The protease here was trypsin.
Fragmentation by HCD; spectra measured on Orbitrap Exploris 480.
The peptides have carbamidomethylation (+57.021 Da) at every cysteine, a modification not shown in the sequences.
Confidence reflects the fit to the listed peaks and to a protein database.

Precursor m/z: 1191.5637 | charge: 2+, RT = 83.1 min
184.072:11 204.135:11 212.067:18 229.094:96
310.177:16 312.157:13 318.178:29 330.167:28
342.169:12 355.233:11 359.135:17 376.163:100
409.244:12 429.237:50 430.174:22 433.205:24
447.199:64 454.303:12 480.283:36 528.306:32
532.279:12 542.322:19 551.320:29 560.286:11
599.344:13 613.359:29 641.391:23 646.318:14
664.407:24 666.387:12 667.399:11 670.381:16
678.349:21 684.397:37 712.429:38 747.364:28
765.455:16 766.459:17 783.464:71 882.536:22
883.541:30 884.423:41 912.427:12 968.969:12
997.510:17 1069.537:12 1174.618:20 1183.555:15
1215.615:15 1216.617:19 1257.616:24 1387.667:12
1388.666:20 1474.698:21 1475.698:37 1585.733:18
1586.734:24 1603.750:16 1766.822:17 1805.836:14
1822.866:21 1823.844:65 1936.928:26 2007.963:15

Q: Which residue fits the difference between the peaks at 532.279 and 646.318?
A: That is a gap of 114.039, so it matches asparagine (N) (residue mass 114.043).

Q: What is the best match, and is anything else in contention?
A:
1) NNFALGYQSGDFALHTNVDNGK: near certain

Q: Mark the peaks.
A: {"204.135": "y2", "212.067": "b2-NH3", "229.094": "b2", "318.178": "y3", "359.135": "b3-NH3", "376.163": "b3", "430.174": "b4-NH3", "433.205": "y4", "447.199": "b4", "532.279": "y5", "560.286": "b5", "646.318": "y6", "747.364": "y7", "884.423": "y8", "997.510": "y9", "1215.615": "y11", "1216.617": "y11 isotope", "1387.667": "y13", "1388.666": "y13 isotope", "1474.698": "y14", "1585.733": "y15-NH3", "1586.734": "y15-NH3 isotope"}

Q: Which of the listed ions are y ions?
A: y2, y3, y4, y5, y6, y7, y8, y9, y11, y13 and y14.

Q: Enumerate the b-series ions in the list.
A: b2, b3, b4 and b5.